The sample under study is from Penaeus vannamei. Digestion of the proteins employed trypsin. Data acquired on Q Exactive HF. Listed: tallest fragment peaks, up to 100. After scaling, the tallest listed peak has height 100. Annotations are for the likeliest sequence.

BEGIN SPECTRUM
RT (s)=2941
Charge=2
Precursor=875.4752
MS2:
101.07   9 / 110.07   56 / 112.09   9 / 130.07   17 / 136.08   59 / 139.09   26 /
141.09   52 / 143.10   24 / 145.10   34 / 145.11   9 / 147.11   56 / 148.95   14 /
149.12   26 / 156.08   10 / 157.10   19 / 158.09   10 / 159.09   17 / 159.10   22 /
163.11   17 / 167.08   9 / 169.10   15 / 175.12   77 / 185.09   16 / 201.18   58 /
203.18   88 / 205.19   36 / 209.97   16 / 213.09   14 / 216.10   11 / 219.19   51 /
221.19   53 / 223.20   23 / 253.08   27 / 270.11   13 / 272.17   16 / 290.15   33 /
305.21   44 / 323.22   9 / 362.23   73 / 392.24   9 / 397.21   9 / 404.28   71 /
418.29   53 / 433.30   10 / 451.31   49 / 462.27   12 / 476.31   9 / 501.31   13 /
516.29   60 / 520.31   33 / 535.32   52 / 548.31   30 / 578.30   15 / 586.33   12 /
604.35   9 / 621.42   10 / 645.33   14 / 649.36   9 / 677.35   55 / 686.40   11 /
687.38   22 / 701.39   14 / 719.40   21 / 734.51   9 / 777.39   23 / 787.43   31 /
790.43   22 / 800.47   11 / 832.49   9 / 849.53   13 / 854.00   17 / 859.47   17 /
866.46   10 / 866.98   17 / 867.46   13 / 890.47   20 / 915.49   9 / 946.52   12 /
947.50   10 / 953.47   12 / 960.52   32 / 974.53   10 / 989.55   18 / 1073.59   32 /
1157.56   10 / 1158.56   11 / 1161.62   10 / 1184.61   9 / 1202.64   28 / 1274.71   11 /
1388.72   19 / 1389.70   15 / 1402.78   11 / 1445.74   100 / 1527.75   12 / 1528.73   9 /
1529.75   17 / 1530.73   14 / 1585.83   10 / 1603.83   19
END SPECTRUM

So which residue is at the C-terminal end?
The residue is arginine (R).

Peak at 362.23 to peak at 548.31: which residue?
Peak-to-peak difference 186.08; matches tryptophan (W), residue mass 186.08.

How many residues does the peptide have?
It has 13 residues.

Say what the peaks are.
y1 175.12
b1 362.23
y5 516.29
b3 677.35
a2 520.31
y9 960.52
y10 1073.59
b2 548.31
y11 1202.64
b4 790.43
y12 1388.72
parent-17^2 866.98
y8 859.47
imm(W) 159.09
y6 645.33
y1-17 158.09
parent-18^2 866.46
b6-18 974.53
y11-18 1184.61
a3 649.36
imm(R-17) 112.09

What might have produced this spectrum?
[iTRAQ8plex]-GWEITTIEGLGNR - 0.99

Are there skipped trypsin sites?
No.

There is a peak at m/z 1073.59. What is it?
The signal at m/z 1073.59 corresponds to y10, namely the last 10 residues (ITTIEGLGNR), charge 1+.

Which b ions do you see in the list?
b1, b2, b3 and b4.